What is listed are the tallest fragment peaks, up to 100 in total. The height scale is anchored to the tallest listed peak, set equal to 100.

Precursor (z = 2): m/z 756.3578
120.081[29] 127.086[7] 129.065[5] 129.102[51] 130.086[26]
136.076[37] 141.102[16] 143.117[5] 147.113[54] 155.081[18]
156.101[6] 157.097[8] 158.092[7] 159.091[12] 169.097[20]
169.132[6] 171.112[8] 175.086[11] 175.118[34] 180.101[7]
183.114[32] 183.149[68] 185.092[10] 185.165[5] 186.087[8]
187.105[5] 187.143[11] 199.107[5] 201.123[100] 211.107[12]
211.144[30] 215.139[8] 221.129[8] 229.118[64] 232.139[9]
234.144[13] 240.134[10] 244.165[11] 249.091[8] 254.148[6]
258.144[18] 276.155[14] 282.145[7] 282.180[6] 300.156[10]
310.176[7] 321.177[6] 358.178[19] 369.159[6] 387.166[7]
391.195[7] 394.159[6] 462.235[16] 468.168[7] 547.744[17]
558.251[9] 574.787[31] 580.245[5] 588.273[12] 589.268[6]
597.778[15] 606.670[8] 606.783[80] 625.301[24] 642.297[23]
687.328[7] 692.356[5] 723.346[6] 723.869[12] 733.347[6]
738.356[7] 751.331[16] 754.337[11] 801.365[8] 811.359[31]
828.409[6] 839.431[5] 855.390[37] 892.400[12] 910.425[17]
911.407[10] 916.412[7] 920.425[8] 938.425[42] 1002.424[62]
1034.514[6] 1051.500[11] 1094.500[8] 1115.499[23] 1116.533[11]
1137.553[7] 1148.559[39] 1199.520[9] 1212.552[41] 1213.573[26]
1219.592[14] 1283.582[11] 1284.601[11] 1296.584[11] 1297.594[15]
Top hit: EVAPIM[+15.9949]TEYWEK
How sure: 99%
Monoisotopic mass: 1510.7014 Da; Error: -0.2 ppm; Bonds covered: 10 of 11; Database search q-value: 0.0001
Assignments: y1 147.113, y2 276.155, y3 462.235, y4 625.301, y5 754.337, y6 855.390, y7 1002.424, y8 1115.499, y8 2+ 558.251, y9 1212.552, y9 2+ 606.783, y10 1283.582, y10 2+ 642.297, b2 229.118, b3 300.156, y1-H2O 129.102, y1-NH3 130.086, y2-H2O 258.144, y7-CH4SO 938.425, y9-CH4SO 1148.559, y9-CH4SO 2+ 574.787, y9-H2O 2+ 597.778, y10-CH4SO 1219.592, b2-H2O 211.107, b3-H2O 282.145, a2 201.123, int. AP-CO 141.102, int. VA-CO 143.117, int. AP 169.097, int. VA 171.112, int. PI-CO 183.149, int. PI 211.144, int. M[+15.9949]T 249.091, int. API 282.180, int. PIM[+15.9949] 358.178, int. TEY 394.159, int. PIM[+15.9949]TE 588.273, int. PIM[+15.9949]TEY 751.331, imm. Y 136.076, imm. W 159.091

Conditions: This sample is of Arabidopsis thaliana origin. The study examines how Rubisco large subunit (RbcL) in Arabidopsis is processed at its N-terminus by chloroplast aminopeptidases (MetAP1C, AMPP2) and the acetyltransferase GNAT7. It asks how disrupting this pathway affects Rubisco assembly, stimulation and stability. This dataset is a quantitative proteome analysis related to AMPP2. Proteolysis: trypsin. Acquisition details: instrument Orbitrap Exploris 480, fragmentation HCD.